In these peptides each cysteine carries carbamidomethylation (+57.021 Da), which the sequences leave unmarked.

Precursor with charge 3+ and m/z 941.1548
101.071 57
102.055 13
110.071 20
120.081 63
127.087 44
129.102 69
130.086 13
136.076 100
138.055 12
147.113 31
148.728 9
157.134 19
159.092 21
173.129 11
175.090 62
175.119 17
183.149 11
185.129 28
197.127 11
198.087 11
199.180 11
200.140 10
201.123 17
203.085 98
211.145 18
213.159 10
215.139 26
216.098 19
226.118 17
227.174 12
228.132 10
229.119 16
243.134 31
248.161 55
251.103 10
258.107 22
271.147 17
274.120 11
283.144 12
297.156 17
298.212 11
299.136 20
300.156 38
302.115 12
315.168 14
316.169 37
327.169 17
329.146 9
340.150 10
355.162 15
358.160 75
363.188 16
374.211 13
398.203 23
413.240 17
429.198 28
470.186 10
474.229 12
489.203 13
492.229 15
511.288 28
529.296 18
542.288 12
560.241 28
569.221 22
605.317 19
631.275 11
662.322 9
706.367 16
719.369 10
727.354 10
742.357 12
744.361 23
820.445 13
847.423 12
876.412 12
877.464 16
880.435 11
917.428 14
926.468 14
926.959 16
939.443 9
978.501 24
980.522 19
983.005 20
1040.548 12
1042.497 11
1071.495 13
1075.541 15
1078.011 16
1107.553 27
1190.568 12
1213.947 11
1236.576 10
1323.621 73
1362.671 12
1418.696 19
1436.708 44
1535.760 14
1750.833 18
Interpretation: AMLEDIAILTGGTVISEETGSKLEDTK
Confidence in the match: tentative
Other possibilities: AMLEDIAILTGGTVISEETGSKIEDTK (doubtful); AMLEDLAILTGGTVISEETGSKIEDTK (doubtful); AMLEDIAIITGGTVISEETGSKIEDTK (doubtful)
The I/L forms fit the peaks equally well.
Measured neutral mass: 2820.443 Da
Fragment assignments (top candidate):
y1	147.113
y2	248.161
y3	363.188
y4	492.229
y5	605.317
y7	820.445
y8	877.464
y9	978.501
y10	1107.553
y11	1236.576
y12	1323.621
y12 2+	662.322
y13	1436.708
y14	1535.760
y16 2+	847.423
y18 2+	926.468
y19 2+	983.005
b2	203.085
b3	316.169
b5	560.241
b7	744.361
y1-H2O	129.102
y1-NH3	130.086
y13-H2O	1418.696
a2	175.090
internal TGG-H2O	198.087
internal TGG	216.098
internal IAI	298.212
internal DIA	300.156
internal GGTV	315.168
internal LED-H2O	340.150
internal LED	358.160
internal DIAI	413.240
internal EDIA	429.198
internal MLED	489.203
Imm-E	102.055

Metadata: Protease: trypsin. Fragmentation was carried out by HCD, with Q Exactive Plus as the instrument.